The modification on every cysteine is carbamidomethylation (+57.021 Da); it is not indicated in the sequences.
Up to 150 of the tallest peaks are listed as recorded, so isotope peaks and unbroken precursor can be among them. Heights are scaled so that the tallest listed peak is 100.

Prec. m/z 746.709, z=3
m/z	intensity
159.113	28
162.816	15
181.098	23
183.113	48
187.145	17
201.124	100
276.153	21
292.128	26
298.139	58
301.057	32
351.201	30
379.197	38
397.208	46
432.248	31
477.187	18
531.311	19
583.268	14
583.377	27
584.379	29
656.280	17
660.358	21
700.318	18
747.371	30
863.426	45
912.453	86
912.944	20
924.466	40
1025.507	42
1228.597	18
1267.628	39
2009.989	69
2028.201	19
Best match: EVSVVVDDKNQTTYEVGVEK (fairly high, 90%)
Calculated mass: 2237.1063 Da
Matched intensity: 53%
Bonds covered: 9 of 19
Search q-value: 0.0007
Protein: Uncharacterized protein (SAMN05444388_10735, A0A1M5QID9)
Protein's organism: Flavobacterium johnsoniae
Order not shown by the fragments: E1-V2, S3-V4, V5-K9, N10-Q11, T13-Y14, G17-V18, E19-K20
Fragment annotation: 201.124 a2; 912.453 y16++; 2009.989 y18; 298.139 b3-H2O; 397.208 b4-H2O; 1025.507 y9; 924.466 y8; 1267.628 y11; 432.248 y4; 276.153 y2; 660.358 y6; 531.311 y5

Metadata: Material from Flavobacterium johnsoniae was analysed. Recorded for this sample: strain: CJ1827 (streptomycin-resistant derivative of ATCC 17061); material: cell lysate; medium: Casitone Yeast Extract (CYE); extract: anti-GFP co-immunoprecipitation after DSSO cross-linking. The protease used was trypsin. Recorded on Q Exactive Plus. Fragment peaks have been charge-reduced to 1+ wherever their charge could be determined.